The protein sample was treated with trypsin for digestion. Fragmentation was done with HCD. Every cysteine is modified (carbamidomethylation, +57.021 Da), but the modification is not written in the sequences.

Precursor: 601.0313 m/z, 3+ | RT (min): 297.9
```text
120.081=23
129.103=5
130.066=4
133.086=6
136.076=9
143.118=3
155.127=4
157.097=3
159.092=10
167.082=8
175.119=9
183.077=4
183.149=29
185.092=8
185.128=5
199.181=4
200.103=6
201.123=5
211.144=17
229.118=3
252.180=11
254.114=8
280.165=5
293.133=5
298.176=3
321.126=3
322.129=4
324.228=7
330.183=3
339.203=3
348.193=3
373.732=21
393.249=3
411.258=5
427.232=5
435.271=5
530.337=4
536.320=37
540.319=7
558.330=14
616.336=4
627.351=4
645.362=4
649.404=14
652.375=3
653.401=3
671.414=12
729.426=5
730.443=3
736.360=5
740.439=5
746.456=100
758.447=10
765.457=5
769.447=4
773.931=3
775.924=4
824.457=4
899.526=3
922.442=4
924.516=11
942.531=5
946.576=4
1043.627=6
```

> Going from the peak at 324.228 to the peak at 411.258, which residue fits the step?
The residue matching the gap of 87.030 is serine (S), residue mass 87.032.

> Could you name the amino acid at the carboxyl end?
It is arginine (R).

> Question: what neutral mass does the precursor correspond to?
Evaluating 3 × (m/z − 1.00728) gives 1800.072 Da.

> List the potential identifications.
PLLSFISPSIPITFLR 0.99

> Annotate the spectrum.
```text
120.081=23 immonium F
129.103=5 unassigned
130.066=4 unassigned
133.086=6 unassigned
136.076=9 unassigned
143.118=3 unassigned
155.127=4 unassigned
157.097=3 int SP-CO
159.092=10 unassigned
167.082=8 int SP-H2O
175.119=9 y1
183.077=4 unassigned
183.149=29 a2
185.092=8 int SP
185.128=5 unassigned
199.181=4 unassigned
200.103=6 unassigned
201.123=5 int LS
211.144=17 b2
229.118=3 unassigned
252.180=11 unassigned
254.114=8 unassigned
280.165=5 int ISP-H2O
293.133=5 unassigned
298.176=3 int ISP
321.126=3 unassigned
322.129=4 unassigned
324.228=7 b3
330.183=3 int LSF-H2O
339.203=3 unassigned
348.193=3 int LSF
373.732=21 y6^2
393.249=3 b4-H2O
411.258=5 b4
427.232=5 unassigned
435.271=5 y3
530.337=4 a5
536.320=37 y4
540.319=7 b5-H2O
558.330=14 b5
616.336=4 unassigned
627.351=4 unassigned
645.362=4 unassigned
649.404=14 y5
652.375=3 unassigned
653.401=3 b6-H2O
671.414=12 b6
729.426=5 y6-NH3
730.443=3 unassigned
736.360=5 unassigned
740.439=5 b7-H2O
746.456=100 y6
758.447=10 b7
765.457=5 unassigned
769.447=4 unassigned
773.931=3 unassigned
775.924=4 unassigned
824.457=4 unassigned
899.526=3 unassigned
922.442=4 unassigned
924.516=11 b9-H2O
942.531=5 b9
946.576=4 y8
1043.627=6 y9
```

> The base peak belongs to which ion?
The annotation at m/z 746.456 is y6, which stands for the last 6 residues (PITFLR), charge 1+.

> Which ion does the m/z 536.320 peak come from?
Peak at m/z 536.320, assigned y4: the last 4 residues (TFLR), charge 1+.

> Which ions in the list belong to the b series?
b2, b3, b4, b5, b6, b7 and b9.

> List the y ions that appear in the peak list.
y1, y3, y4, y5, y6, y8 and y9.